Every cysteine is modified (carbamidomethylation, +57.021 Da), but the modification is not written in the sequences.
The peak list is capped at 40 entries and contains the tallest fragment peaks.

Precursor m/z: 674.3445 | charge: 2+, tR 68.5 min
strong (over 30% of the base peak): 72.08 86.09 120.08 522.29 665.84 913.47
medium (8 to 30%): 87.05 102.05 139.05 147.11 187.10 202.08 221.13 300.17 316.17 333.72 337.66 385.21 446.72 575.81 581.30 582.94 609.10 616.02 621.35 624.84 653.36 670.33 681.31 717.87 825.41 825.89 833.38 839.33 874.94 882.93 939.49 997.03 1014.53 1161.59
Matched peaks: y1 = 147.11, y4 = 522.29, y5 = 621.35, y7 = 913.47, y8 = 1014.53, y9 = 1161.59, y9++ = 581.30, b2 = 187.10, b3-H2O = 316.17, prec-NH3++ = 665.84, imm V = 72.08, imm E = 102.05, imm F = 120.08
Shortlist:
* VSFTYEVEFVK (confident)
Molecular formula: C65H94N12O19
Monoisotopic mass: 1346.6758 Da
Mass error: -1.0 ppm
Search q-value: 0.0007
Precursor neutral mass: 1346.674 Da

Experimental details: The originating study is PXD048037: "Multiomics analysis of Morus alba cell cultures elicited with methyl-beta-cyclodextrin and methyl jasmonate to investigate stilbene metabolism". Material from Morus alba was analysed. Conditions of this sample: material: suspension culture cells; extract: total protein, phenol extraction, tryptic digest; treatment: control (unelicited); time: 24 h. The digestion used trypsin. Mass spectrometer 6550 iFunnel Q-TOF LC/MS, fragmentation CID.